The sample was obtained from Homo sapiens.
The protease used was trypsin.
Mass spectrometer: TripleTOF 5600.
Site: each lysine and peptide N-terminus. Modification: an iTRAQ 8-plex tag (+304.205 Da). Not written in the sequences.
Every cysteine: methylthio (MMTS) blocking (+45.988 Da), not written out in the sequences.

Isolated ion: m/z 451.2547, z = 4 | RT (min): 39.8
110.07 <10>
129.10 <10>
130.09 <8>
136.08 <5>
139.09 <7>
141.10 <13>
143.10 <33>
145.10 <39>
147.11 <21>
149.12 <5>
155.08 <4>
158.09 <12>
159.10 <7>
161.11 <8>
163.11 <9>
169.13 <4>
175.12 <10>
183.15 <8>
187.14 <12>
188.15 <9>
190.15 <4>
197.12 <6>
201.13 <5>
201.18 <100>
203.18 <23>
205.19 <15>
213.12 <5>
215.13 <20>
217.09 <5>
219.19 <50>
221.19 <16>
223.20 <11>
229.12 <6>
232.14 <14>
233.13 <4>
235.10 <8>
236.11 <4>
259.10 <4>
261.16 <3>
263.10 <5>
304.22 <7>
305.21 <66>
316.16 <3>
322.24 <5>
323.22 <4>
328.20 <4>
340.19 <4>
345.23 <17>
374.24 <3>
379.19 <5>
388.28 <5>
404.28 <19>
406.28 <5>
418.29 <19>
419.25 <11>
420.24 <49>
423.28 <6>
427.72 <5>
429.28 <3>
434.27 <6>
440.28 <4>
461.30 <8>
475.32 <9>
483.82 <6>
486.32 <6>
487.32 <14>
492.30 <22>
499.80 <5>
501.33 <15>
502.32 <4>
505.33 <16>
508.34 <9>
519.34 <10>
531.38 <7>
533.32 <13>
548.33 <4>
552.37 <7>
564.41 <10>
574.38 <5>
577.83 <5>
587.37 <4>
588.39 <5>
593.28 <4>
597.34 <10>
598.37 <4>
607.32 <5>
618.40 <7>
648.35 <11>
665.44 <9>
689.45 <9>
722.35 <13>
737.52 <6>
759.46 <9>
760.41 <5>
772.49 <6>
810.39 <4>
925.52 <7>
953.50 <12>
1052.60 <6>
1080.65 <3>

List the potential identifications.
DLDKDDFLGR
Estimated confidence: 99%

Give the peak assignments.
whole tag at 305.21, b1 at 420.24, y4 at 492.30, y3 at 345.23, a2 at 505.33, y2 at 232.14, b2 at 533.32, y6 at 722.35, b3 at 648.35, y1 at 175.12, y5 at 607.32, y7(2+) at 577.83, y3-NH3 at 328.20, b4 at 1080.65

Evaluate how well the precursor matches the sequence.
The calculated m/z is 451.2531, so the error is +3.6 ppm.

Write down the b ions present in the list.
b1, b2, b3 and b4.

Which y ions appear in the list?
y1, y2, y3, y4, y5, y6 and y7.